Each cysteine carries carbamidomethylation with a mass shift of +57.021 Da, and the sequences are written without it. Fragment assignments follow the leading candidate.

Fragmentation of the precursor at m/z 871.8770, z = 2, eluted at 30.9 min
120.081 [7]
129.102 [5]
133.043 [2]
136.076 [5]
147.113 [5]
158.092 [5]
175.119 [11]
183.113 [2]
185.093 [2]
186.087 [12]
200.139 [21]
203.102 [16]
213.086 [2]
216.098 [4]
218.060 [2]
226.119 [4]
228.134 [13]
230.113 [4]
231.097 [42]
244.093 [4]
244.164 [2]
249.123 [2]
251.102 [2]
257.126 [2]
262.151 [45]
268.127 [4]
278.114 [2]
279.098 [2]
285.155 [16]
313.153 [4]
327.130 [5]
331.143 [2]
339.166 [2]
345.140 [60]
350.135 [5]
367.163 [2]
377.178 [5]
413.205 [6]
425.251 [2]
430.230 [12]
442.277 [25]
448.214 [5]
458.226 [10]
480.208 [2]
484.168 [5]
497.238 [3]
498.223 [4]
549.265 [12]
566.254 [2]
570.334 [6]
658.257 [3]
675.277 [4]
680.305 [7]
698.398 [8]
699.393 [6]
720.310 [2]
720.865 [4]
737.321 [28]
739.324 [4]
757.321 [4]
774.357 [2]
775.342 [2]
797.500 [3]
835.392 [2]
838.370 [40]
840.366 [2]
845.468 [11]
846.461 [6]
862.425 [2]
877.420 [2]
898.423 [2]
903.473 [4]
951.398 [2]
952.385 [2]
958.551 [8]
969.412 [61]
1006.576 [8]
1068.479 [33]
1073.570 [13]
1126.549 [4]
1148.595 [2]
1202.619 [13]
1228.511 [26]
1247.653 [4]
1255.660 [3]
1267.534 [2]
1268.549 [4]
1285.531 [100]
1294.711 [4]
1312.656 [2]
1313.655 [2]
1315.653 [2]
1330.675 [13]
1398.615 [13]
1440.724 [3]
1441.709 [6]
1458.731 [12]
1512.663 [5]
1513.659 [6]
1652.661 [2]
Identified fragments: 175.12 (y(1)) | 262.15 (y(2)) | 377.18 (y(3)) | 448.21 (y(4)) | 549.27 (y(5)) | 680.31 (y(6)) | 737.32 (y(7)) | 838.37 (y(8)) | 969.41 (y(9)) | 1068.48 (y(10)) | 1228.51 (y(11)) | 1285.53 (y(12)) | 1398.62 (y(13)) | 1512.66 (y(14)) | 231.10 (b(2)) | 345.14 (b(3)) | 458.23 (b(4)) | 675.28 (b(6)) | 158.09 (y(1)-NH3) | 951.40 (y(9)-H2O) | 952.39 (y(9)-NH3) | 1267.53 (y(12)-H2O) | 213.09 (b(2)-H2O) | 327.13 (b(3)-H2O) | 497.24 (b(5)-H2O) | 498.22 (b(5)-NH3) | 658.26 (b(6)-NH3) | 757.32 (b(7)-NH3) | 203.10 (a(2)) | 430.23 (a(4)) | 200.14 (int(NI-CO)) | 216.10 (int(EN-CO)) | 218.06 (int(GC)) | 228.13 (int(NI)) | 244.09 (int(EN)) | 285.16 (int(NIG)) | 331.14 (int(IGC)) | 133.04 (imm. C(cam)) | 1513.66 (y(14)+i)
Matches:
1. TENIGCVMTGMTADSR, probability 0.99
Modifications: only the fixed ones
Elemental formula: C67H115N21O27S3
Calculated monoisotopic mass: 1741.7433 Da
Explained intensity: 69%
From protein: Proteasome subunit alpha type-6 (PSMA6, P60900)
Residues whose order the peaks leave open: T1-E2

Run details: Species sampled: Homo sapiens. Sample conditions: run type: fraction series; strain: Hep3B; material: cells; health: hepatocellular carcinoma; method: Q Exactive, data-dependent LC-MS/MS; fraction: fraction 3. MS/MS fragmentation: HCD.